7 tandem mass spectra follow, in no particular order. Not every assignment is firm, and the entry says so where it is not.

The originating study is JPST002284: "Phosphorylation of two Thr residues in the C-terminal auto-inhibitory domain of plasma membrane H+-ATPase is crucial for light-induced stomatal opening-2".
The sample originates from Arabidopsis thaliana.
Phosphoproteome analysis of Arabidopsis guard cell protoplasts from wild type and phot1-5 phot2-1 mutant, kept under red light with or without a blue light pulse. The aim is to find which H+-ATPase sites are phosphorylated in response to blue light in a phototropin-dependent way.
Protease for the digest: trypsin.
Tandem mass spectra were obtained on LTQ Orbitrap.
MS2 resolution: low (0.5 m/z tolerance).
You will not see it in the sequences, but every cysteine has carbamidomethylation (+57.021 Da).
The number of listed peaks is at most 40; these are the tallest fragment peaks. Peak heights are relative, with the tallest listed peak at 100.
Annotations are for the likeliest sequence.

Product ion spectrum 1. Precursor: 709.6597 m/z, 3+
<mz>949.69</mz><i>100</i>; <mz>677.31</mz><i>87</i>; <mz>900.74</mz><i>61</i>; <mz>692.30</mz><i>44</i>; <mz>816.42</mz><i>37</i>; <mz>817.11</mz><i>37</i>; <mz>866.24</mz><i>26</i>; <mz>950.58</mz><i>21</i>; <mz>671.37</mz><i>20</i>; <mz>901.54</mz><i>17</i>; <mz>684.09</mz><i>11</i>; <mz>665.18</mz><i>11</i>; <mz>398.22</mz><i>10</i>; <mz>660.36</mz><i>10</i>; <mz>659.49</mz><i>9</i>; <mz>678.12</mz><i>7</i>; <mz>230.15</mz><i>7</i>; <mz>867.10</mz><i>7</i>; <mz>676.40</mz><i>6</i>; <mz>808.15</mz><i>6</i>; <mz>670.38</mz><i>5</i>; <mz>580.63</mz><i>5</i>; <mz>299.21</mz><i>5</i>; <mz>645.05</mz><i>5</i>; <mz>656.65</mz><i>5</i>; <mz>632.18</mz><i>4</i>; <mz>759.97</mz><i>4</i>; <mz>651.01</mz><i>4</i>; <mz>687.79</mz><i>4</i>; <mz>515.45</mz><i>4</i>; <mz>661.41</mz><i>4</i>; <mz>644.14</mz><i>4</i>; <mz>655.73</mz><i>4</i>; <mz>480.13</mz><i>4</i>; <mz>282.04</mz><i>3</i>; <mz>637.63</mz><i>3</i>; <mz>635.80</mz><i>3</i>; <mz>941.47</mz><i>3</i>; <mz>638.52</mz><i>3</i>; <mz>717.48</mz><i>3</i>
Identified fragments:
230.15  b2
299.21  b3-H3PO4
398.22  b4-H3PO4
515.45  y9 2+
677.31  parent-H3PO4 3+
717.48  y6
816.42  y14 2+
866.24  y15 2+
900.74  y16-H3PO4 2+
949.69  y16 2+
Putative IDs: {"TQS[Phospho]VNDDEEALKWAAIEK": "90%"}
Calculated monoisotopic mass: 2125.9569 Da
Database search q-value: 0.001

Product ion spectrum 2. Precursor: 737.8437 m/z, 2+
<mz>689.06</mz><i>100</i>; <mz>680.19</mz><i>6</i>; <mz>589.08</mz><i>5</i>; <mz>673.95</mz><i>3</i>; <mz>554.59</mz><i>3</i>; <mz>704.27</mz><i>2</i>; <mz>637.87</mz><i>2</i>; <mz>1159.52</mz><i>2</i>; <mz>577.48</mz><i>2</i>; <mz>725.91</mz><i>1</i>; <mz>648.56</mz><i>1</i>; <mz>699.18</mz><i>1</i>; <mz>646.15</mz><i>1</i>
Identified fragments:
554.59  y10 2+
577.48  y5
589.08  y11-H3PO4 2+
637.87  y11 2+
689.06  parent-H3PO4 2+
Putative IDs: {"SLS[Phospho]DSEKAPYVAK": "80%", "SLSDS[Phospho]EKAPYVAK": "15%"}
The fragments leave the site open.

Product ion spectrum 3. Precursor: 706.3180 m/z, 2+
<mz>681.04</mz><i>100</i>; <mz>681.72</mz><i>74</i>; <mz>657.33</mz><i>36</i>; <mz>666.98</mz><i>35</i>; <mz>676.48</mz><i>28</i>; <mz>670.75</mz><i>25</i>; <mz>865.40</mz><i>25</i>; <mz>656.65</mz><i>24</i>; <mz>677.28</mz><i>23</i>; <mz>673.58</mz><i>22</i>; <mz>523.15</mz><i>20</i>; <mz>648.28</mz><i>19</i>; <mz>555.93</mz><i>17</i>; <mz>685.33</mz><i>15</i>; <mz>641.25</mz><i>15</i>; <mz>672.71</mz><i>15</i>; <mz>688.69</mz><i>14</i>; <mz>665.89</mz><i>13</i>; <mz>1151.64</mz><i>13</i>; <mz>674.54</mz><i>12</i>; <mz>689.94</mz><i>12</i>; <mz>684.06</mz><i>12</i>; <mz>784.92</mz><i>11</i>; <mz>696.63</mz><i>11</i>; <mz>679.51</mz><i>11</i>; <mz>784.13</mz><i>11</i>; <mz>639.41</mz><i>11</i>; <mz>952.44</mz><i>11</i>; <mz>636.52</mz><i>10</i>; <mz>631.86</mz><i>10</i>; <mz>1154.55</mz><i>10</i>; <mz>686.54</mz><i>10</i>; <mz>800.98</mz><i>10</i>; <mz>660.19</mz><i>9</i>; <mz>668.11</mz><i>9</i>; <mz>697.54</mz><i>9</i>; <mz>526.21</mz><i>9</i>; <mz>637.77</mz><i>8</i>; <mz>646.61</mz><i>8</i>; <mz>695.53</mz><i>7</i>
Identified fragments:
526.21  y4
639.41  y5
657.33  parent-H3PO4 2+
865.40  y7
952.44  y8
1151.64  y10
Putative IDs: {"IM[Oxidation]AQSPEISS[Phospho]PR": "70%", "IM[Oxidation]AQSPEIS[Phospho]SPR": "25%"}
The fragments leave the site open.

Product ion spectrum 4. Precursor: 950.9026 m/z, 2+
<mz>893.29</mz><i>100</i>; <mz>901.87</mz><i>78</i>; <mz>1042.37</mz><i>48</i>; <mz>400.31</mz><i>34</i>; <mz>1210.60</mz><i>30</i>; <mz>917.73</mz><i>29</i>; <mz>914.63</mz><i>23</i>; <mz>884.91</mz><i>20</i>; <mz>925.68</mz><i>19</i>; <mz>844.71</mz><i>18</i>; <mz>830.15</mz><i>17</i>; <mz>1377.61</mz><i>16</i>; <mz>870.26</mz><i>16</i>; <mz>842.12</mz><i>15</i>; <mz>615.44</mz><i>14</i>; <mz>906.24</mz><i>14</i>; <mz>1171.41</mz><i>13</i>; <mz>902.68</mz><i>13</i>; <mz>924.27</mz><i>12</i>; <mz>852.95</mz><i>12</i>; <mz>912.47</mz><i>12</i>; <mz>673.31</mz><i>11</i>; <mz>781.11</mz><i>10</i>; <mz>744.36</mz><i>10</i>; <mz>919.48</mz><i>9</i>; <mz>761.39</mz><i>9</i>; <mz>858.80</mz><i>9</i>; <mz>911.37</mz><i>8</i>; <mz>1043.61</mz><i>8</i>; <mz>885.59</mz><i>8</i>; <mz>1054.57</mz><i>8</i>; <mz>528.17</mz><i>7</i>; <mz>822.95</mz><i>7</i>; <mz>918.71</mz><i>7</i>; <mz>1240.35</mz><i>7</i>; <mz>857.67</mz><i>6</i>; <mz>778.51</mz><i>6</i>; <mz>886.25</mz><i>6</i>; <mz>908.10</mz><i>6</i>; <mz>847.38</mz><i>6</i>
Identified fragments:
400.31  y3
528.17  y4
615.44  y5
673.31  b6-H2O
761.39  y6-NH3 or b8-H3PO4
778.51  y6
781.11  y14-H3PO4 2+
830.15  y14 2+
847.38  y7-H3PO4
901.87  parent-H3PO4 2+
1042.37  y8
1210.60  y10
1377.61  y11
Putative IDs: {"QNPLAS[Phospho]PAPS[Phospho]YSQPQR": "85%", "QNPLAS[Phospho]PAPSYS[Phospho]QPQR": "10%"}
The fragments leave the site open.
Calculated monoisotopic mass: 1899.7918 Da

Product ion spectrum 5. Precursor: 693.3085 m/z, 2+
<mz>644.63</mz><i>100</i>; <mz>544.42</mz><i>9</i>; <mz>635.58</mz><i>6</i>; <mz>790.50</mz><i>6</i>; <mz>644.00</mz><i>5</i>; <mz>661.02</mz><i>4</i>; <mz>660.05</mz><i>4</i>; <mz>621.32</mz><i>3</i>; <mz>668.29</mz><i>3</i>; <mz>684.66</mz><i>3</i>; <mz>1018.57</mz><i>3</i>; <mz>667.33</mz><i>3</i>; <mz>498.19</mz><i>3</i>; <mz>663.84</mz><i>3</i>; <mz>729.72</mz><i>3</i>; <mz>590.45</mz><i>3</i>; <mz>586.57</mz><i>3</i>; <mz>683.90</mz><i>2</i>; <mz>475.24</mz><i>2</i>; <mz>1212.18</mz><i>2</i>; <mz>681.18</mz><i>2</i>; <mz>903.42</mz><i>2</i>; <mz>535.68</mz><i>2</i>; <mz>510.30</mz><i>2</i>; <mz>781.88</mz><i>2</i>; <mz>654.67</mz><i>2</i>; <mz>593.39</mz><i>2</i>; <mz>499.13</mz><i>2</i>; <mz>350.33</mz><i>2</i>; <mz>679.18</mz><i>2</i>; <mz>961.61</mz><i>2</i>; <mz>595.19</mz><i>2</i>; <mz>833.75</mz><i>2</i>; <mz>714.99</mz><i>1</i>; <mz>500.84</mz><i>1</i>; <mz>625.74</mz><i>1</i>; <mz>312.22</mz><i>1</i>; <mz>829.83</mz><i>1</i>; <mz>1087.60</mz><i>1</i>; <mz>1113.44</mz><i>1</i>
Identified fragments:
475.24  y3
498.19  b5-H3PO4
544.42  y9-H3PO4 2+
590.45  y4
644.63  parent-H3PO4 2+
790.50  y6
1018.57  y8
1087.60  y9-H3PO4
Putative IDs: {"SLS[Phospho]DISLDYHR": "95%"}
Calculated monoisotopic mass: 1384.6024 Da

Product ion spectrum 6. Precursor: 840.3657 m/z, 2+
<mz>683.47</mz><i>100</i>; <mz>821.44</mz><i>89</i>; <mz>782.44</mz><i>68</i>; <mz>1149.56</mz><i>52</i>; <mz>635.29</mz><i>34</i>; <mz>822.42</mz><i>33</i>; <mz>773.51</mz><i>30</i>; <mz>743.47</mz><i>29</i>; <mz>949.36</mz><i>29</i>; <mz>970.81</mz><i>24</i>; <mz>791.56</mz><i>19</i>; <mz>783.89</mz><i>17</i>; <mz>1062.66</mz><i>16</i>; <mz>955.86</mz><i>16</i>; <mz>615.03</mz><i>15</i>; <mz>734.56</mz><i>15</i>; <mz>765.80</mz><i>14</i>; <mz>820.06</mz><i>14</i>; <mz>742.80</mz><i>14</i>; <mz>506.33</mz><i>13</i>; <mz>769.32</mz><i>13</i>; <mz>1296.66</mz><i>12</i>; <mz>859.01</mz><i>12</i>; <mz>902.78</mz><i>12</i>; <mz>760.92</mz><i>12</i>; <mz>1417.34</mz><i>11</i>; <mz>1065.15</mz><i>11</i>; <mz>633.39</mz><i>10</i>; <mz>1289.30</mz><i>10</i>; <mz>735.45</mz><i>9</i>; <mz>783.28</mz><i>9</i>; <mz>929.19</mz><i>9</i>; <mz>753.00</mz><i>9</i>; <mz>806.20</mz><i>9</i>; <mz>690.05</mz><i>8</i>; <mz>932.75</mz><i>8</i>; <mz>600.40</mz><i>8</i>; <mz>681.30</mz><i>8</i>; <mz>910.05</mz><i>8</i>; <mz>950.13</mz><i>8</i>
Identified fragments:
506.33  y4
633.39  b6-H3PO4
635.29  y5
683.47  y12-H3PO4 2+
734.56  y6
735.45  y6 M+1
791.56  parent-H3PO4 2+
821.44  y7
822.42  y7 M+1
949.36  y8
1062.66  y9
1149.56  y10
1289.30  b11
1296.66  y11
Putative IDs: {"DTS[Phospho]FSLQSVEDIMK": "70%", "DT[Phospho]SFSLQSVEDIMK": "25%"}
The fragments leave the site open.

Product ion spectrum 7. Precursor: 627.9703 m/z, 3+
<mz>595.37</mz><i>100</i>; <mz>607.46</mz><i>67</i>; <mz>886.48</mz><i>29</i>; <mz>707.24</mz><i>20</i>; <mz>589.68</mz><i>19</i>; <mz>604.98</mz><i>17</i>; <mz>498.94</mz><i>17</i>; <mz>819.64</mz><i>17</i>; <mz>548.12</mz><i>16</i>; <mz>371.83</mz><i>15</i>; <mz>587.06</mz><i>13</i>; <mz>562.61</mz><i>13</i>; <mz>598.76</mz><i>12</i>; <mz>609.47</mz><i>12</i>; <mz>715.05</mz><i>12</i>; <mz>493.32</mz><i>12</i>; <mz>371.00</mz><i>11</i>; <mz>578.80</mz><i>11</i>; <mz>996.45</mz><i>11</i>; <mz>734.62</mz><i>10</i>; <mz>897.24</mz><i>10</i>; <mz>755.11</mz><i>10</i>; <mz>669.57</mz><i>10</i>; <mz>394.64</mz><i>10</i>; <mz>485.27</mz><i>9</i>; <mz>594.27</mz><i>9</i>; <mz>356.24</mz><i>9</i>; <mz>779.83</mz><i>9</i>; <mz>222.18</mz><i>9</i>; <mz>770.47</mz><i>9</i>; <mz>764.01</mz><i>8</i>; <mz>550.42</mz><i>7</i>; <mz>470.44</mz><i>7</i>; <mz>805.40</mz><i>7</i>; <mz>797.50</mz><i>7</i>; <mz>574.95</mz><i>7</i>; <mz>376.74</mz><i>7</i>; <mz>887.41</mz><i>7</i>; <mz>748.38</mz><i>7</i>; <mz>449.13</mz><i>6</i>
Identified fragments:
356.24  b3
449.13  b8 2+
493.32  y8 2+
498.94  b9 2+
550.42  y9 2+
595.37  parent-H3PO4 3+
607.46  y10 2+
669.57  b6
707.24  y12 2+
715.05  y13-H3PO4 2+
748.38  b14-H3PO4 2+
764.01  y13 2+
797.50  b14 2+
805.40  b15-H3PO4 2+
886.48  y7
996.45  b9
Putative IDs: {"ILEISLNNVSS[Phospho]DDLNR": "45%", "ILEISLNNVS[Phospho]SDDLNR": "45%"}
The fragments leave the site open.